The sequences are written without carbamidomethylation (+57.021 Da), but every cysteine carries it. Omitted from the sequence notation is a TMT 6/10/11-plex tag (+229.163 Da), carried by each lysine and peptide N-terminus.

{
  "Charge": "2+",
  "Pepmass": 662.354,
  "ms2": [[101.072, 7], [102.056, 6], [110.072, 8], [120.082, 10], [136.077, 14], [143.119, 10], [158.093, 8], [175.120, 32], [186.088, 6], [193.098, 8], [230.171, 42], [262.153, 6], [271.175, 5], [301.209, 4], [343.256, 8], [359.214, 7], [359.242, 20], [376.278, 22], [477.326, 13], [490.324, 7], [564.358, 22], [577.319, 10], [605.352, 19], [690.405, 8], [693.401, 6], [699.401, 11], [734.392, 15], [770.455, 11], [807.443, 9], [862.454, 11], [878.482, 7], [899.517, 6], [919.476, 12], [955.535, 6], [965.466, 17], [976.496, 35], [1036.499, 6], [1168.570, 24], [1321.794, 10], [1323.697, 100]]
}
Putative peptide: EAFICDAIR
Estimated probability: 99%
Chemical formula: C55[13C]4H95N14[15N]O17S; Calculated mass: 1322.6856 Da; Intensity explained: 46%; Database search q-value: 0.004; Protein: Beta-ketoadipyl-CoA thiolase (pcaF, Q0K4S3); Residues: 3-11; Observed mass: 1322.693 Da; Termini: one end was not made by the enzyme; Residues the ladder does not order: A2-F3, C5-D6
Assigned peaks: {"p": 1323.70, "intact tag": 230.17, "y1": 175.12, "y3": 359.24, "b6": 965.47, "immonium F": 120.08, "b3": 577.32, "y1-NH3": 158.09, "b4": 690.41, "b1": 359.21, "b7": 1036.50, "immonium E": 102.06, "y2-NH3": 271.18}

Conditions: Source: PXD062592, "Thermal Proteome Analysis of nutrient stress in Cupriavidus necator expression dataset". In terms of species, the sample is from Cupriavidus necator H16. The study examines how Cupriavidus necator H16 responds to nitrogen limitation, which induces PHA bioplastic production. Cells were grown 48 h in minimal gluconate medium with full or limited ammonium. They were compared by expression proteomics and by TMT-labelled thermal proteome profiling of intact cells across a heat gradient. Sample conditions: strain: H16; material: cells. Digestion protease: trypsin. MS used: Q Exactive. Fragment peaks have been charge-reduced to 1+ wherever their charge could be determined.